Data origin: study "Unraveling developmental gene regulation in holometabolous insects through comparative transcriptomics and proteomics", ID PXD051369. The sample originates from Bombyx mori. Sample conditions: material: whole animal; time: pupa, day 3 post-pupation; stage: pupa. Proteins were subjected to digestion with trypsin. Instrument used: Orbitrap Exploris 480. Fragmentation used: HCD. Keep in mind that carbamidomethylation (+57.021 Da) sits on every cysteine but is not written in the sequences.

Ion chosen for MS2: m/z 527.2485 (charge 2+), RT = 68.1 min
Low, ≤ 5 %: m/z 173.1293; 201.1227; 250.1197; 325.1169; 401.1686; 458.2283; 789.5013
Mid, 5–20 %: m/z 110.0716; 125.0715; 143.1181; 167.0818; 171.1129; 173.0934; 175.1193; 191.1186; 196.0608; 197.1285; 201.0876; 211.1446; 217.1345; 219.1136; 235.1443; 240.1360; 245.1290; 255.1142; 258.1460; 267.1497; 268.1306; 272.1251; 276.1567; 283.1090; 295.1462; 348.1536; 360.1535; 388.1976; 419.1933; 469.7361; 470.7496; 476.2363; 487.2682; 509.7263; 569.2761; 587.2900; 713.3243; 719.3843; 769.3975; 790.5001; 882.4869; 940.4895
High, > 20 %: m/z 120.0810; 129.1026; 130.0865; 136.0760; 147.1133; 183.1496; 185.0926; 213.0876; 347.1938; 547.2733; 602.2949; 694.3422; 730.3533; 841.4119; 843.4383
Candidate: DPFFAEAEK
Confidence in the match: 0.99
Mods: none
Elemental formula: C49H68N10O16
Precursor error: +0.9 ppm
Matched intensity: 56%
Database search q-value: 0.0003
Protein match: Myofilin variant A (778476, A0A8R2C704)
Taxon: Bombyx mori
Observed mass: 1052.482 Da
Residues whose order the peaks leave open: none
Peaks accounted for:
- 120.0810: imm(F)
- 129.1026: y1-H2O
- 130.0865: y1-NH3
- 147.1133: y1
- 173.0934: internal AE-CO
- 185.0926: a2
- 191.1186: internal FA-CO
- 201.0876: internal AE
- 213.0876: b2
- 217.1345: internal PF-CO
- 219.1136: internal FA
- 245.1290: internal PF
- 258.1460: y2-H2O
- 267.1497: internal FF-CO
- 272.1251: internal AEA
- 276.1567: y2
- 295.1462: internal FF
- 347.1938: y3
- 348.1536: internal FAE
- 360.1535: b3
- 401.1686: internal AEAE
- 419.1933: internal FAEA
- 458.2283: y4-H2O
- 469.7361: y8²⁺
- 476.2363: y4
- 547.2733: y5
- 694.3422: y6
- 841.4119: y7